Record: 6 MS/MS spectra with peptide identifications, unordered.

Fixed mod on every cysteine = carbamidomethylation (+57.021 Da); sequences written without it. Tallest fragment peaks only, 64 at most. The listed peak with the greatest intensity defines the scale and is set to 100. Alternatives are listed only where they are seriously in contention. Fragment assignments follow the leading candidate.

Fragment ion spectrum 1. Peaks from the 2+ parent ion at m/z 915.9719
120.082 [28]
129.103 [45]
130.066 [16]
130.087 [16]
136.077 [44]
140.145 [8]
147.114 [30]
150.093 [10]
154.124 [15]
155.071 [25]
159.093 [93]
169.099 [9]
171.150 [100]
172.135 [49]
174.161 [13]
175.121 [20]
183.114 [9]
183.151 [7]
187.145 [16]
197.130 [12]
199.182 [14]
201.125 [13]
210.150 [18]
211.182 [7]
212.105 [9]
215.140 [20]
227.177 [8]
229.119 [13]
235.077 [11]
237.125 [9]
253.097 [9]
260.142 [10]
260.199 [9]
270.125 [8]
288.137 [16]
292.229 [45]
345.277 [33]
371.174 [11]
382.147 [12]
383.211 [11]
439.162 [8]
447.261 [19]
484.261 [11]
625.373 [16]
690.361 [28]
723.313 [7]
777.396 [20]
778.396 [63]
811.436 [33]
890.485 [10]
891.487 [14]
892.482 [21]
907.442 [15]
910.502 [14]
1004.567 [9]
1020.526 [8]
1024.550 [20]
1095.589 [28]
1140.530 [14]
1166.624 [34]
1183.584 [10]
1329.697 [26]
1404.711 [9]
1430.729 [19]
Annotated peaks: 147.11 [y1], 260.20 [y2], 625.37 [y5], 811.44 [y7], 910.50 [y8], 1024.55 [y9], 1095.59 [y10], 1166.62 [y11], 1329.70 [y12], 1430.73 [y13], 215.14 [b2], 1020.53 [b9], 129.10 [y1-H2O], 130.09 [y1-NH3], 892.48 [y8-H2O], 197.13 [b2-H2O], 383.21 [b3-H2O], 484.26 [b4-H2O], 187.15 [a2], 439.16 [internal GEHD], 136.08 [imm. Y], 159.09 [imm. W]
Possible identities: {"LTWTYAANVGEHDLLK": 0.99}

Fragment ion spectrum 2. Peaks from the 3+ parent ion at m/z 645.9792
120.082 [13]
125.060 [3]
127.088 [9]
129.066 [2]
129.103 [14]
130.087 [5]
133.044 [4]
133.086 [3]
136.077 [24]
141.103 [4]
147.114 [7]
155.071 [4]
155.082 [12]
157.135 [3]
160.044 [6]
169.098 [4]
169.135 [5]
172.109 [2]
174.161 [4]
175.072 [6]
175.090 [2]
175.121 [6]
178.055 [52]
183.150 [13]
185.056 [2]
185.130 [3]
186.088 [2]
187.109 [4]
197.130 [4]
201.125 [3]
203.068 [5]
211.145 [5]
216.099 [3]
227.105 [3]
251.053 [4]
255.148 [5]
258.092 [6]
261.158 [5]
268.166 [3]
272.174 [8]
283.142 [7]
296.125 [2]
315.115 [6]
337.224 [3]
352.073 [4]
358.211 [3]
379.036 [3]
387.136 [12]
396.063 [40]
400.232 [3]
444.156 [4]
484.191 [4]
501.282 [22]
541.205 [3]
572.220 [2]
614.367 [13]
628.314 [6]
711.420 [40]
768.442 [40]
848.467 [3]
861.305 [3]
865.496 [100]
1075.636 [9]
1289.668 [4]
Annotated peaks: 175.12 [y1], 272.17 [y2], 400.23 [y3], 501.28 [y4], 614.37 [y5], 711.42 [y6], 768.44 [y7], 865.50 [y8], 1075.64 [y10], 203.07 [b2], 861.31 [b8], 255.15 [y2-NH3], 848.47 [y8-NH3], 185.06 [b2-H2O], 175.07 [a2], 127.09 [internal GP-CO], 155.08 [internal GP], 183.15 [internal PL-CO], 186.09 [internal QG], 211.15 [internal PL], 216.10 [internal SQ], 227.11 [internal EP], 258.09 [internal PC], 268.17 [internal LPG], 283.14 [internal QGP], 315.12 [internal GPC], 387.14 [internal PCE], 444.16 [internal GPCE], 484.19 [internal PCEP], 133.04 [imm. C(cam)]
Possible identities: {"DSSQGPCEPLPGPLTQPR": 0.99}

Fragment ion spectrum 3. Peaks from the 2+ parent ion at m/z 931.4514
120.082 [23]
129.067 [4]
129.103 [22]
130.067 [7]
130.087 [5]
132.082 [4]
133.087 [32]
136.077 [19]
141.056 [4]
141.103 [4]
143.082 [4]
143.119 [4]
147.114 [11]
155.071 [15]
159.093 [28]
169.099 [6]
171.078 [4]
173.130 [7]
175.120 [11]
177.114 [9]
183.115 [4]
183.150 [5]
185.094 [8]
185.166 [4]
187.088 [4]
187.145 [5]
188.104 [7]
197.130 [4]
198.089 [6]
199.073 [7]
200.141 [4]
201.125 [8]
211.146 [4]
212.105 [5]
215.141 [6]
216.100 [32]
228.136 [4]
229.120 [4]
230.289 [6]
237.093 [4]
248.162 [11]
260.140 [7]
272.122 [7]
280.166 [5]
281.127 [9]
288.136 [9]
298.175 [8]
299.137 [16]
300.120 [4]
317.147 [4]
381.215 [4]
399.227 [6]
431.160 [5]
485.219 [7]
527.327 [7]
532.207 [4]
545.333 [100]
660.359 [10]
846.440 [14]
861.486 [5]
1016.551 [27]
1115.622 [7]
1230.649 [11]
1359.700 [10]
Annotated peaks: 147.11 [y1], 248.16 [y2], 545.33 [y5], 660.36 [y6], 846.44 [y7], 1016.55 [y9], 1115.62 [y10], 1230.65 [y11], 1359.70 [y12], 216.10 [b2], 317.15 [b3], 129.10 [y1-H2O], 130.09 [y1-NH3], 527.33 [y5-H2O], 198.09 [b2-H2O], 199.07 [b2-NH3], 299.14 [b3-H2O], 300.12 [b3-NH3], 485.22 [b4-H2O], 188.10 [a2], 173.13 [internal SL-CO], 183.12 [internal SL-H2O], 185.09 [internal PS], 187.15 [internal LT-CO], 197.13 [internal LT-H2O], 201.13 [internal SL], 215.14 [internal LT], 260.14 [internal TW-CO], 288.14 [internal TW], 399.23 [internal PSLT], 431.16 [internal WED], 532.21 [internal TWED], 159.09 [imm. W]
Possible identities: {"NTTWEDVGLWDPSLTK": 0.99}

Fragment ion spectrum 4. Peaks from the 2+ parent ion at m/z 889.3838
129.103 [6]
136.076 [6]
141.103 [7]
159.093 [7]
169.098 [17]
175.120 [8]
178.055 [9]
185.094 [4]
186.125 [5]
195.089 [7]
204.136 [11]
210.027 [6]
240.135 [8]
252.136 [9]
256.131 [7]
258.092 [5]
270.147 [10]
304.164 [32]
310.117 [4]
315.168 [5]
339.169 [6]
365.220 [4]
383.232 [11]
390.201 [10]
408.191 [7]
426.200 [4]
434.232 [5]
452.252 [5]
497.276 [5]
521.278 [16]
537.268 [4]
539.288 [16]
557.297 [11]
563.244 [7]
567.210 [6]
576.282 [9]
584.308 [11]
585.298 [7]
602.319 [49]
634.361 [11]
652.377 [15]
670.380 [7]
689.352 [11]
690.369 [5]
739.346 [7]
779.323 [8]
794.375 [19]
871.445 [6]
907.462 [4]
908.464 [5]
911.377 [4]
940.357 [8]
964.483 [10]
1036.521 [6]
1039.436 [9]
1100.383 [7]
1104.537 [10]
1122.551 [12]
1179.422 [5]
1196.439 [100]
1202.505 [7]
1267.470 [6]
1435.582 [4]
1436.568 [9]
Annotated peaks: 204.14 [y2], 390.20 [y4], 576.28 [y5], 739.35 [y6], 195.09 [b2], 310.12 [b3], 911.38 [b8], 1039.44 [b9], 1202.51 [b10], 129.10 [y1-H2O], 186.13 [y2-H2O], 315.17 [y3-H2O], 136.08 [imm. Y], 159.09 [imm. W]
Possible identities: {"HGDQEICAQYWGEGK": 0.90}

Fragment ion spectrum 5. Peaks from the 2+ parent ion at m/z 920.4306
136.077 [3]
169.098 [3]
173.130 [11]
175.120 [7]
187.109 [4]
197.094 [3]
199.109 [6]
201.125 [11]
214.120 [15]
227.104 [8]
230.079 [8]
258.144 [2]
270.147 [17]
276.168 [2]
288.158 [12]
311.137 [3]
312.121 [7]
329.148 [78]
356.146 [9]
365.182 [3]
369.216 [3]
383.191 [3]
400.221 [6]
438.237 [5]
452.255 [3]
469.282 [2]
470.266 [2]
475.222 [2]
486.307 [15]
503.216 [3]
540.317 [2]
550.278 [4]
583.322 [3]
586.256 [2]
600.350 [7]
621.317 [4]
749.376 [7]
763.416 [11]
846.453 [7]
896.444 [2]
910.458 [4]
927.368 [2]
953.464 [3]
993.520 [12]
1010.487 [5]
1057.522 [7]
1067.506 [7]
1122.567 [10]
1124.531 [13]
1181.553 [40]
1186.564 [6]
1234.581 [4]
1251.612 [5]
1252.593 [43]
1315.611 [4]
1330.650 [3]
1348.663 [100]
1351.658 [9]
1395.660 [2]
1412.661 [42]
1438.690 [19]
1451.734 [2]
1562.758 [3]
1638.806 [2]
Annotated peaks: 175.12 [y1], 276.17 [y2], 486.31 [y4], 600.35 [y5], 763.42 [y6], 910.46 [y7], 1057.52 [y8], 1186.56 [y9], 1315.61 [y10], 1412.66 [y11], 214.12 [b2], 329.15 [b3], 469.28 [y4-NH3], 583.32 [y5-NH3], 846.45 [y7-CH4SO], 993.52 [y8-CH4SO], 1122.57 [y9-CH4SO], 1251.61 [y10-CH4SO], 1348.66 [y11-CH4SO], 1562.76 [y13-CH4SO], 197.09 [b2-NH3], 311.14 [b3-H2O], 312.12 [b3-NH3], 356.15 [internal PEE], 503.22 [internal PEEF], 136.08 [imm. Y]
Possible identities: {"VNDVPEEFM(ox)YNPLTR": 0.99}

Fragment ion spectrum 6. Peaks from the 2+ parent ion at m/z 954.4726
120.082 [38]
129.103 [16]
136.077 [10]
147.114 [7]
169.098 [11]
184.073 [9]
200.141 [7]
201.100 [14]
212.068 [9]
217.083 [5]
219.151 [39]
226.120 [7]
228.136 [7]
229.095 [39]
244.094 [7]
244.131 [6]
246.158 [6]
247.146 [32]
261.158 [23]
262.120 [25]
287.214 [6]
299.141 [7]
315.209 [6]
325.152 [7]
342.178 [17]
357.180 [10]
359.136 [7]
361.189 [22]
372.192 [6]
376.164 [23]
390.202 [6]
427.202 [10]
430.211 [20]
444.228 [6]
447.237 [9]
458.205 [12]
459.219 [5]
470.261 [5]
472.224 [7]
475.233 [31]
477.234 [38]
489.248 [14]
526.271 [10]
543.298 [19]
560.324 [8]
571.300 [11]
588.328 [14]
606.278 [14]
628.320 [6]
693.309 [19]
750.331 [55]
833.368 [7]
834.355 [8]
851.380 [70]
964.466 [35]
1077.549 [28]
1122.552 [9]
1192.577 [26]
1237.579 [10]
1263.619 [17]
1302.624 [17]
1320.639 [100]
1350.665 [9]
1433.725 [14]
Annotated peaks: 147.11 [y1], 261.16 [y2], 390.20 [y3], 477.23 [y4], 606.28 [y5], 693.31 [y6], 750.33 [y7], 851.38 [y8], 964.47 [y9], 1077.55 [y10], 1192.58 [y11], 1263.62 [y12], 1320.64 [y13], 1433.73 [y14], 247.15 [b2], 361.19 [b3], 475.23 [b4], 129.10 [y1-H2O], 244.13 [y2-NH3], 372.19 [y3-H2O], 459.22 [y4-H2O], 833.37 [y8-H2O], 834.36 [y8-NH3], 1302.62 [y13-H2O], 458.21 [b4-NH3], 219.15 [a2], 447.24 [a4], 200.14 [internal NI-CO], 201.10 [internal NN-CO], 217.08 [internal SE], 228.14 [internal NI], 229.10 [internal NN], 244.09 [internal EN], 262.12 [internal FN], 342.18 [internal NNI], 357.18 [internal IGAD], 376.16 [internal FNN], 489.25 [internal FNNI], 120.08 [imm. F]
Possible identities: {"VFNNIGADLLTGSESENK": 0.99}

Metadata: The sample originates from Homo sapiens. The enzyme used for digestion was trypsin. The peptides were measured on Q Exactive. Fragment peaks have been charge-reduced to 1+ wherever their charge could be determined.